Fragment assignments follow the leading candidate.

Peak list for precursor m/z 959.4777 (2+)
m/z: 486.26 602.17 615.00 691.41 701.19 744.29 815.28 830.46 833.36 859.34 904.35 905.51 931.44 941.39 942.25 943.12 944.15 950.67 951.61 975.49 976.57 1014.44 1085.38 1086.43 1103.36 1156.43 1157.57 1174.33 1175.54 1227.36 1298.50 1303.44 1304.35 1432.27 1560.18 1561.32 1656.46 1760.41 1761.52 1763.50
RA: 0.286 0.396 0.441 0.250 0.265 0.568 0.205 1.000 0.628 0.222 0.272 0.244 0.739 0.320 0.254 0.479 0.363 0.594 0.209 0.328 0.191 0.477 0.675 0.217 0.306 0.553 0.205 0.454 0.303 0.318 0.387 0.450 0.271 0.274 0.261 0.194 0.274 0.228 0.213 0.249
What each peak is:
y(7) 691.41
y(9) +AA 833.36
y(10) +A 904.35
y(11) +A 975.49
y(12) +Q 1103.36
y(13) +A 1174.33
y(14) +E 1303.44
y(15) +E 1432.27
b(2) +(tmt)-QQ 486.26
b(3) +E 615.00
b(4) +E 744.29
b(5) +A 815.28
b(6) +Q 943.12
b(7) +A 1014.44
b(8) +A 1085.38
b(9) +A 1156.43
b(10) +A 1227.36
b(11) +A 1298.50
b(15) 1656.46
p-18(2+) 950.67
b(6) M+1 944.15
y(11) M+1 976.57
b(8) M+1 1086.43
b(9) M+1 1157.57
y(14) M+1 1304.35
Peptide: (tmt)-QQEEAQAAAAAASAESR
Certainty: near certain, 99%
Elemental formula: C74[13C]4H129N24[15N]O31 | Monoisotopic mass: 1916.9391 Da | Error: +0.9 ppm | Matched intensity: 65% | Bond coverage: 11 of 16 | Precursor neutral mass: 1916.941 Da | Order not shown by the fragments: Q1-Q2, A12-E15, S16-R17

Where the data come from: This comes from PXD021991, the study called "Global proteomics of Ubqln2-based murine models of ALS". The study covers Homo sapiens and Mus musculus. Experimental condition: material: hippocampus; tmt channels: Ubqln2 knockout and wild type littermates mixed; method: TMT10-plex SPS-MS3, Orbitrap Fusion; fraction: 4. Proteins were digested with trypsin. Fragmentation was done with CID. Fragment tolerance: 0.5 m/z.